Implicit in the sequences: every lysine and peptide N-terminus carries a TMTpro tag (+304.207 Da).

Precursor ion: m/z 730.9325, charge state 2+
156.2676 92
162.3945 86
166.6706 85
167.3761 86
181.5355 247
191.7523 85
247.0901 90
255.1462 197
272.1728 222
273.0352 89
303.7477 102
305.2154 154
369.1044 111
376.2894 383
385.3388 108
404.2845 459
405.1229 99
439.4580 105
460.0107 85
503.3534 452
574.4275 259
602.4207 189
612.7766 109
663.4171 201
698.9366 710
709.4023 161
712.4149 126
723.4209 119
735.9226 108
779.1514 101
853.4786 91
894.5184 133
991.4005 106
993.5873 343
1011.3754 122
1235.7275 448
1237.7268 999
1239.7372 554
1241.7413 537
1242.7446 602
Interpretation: VVVM[Oxidation]NNVLPR
Probability: 99%
Formula: C58[13C]7H114N16[15N]2O17S
Calculated monoisotopic mass: 1459.8506 Da
Intensity explained: 39%
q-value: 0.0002
Residues whose order the peaks leave open: N5-L8, P9-R10
Peak labels:
272.1728: y2
712.4149: y6
404.2845: b1
503.3534: b2
602.4207: b3
255.1462: y2-NH3
894.5184: y8-CH4SO
993.5873: y9-CH4SO
376.2894: a1
574.4275: a3
698.9366: precursor-CH4SO++
305.2154: cleaved tag

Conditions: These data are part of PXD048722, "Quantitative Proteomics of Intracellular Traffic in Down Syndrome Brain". organism=Mus musculus. The sample: strain: Ts65Dn x B6C3F1 offspring; material: cerebral cortex synaptic fraction; extract: Triton-insoluble synaptic fraction. Proteolysis was carried out with trypsin. The measurements were made on Orbitrap Fusion.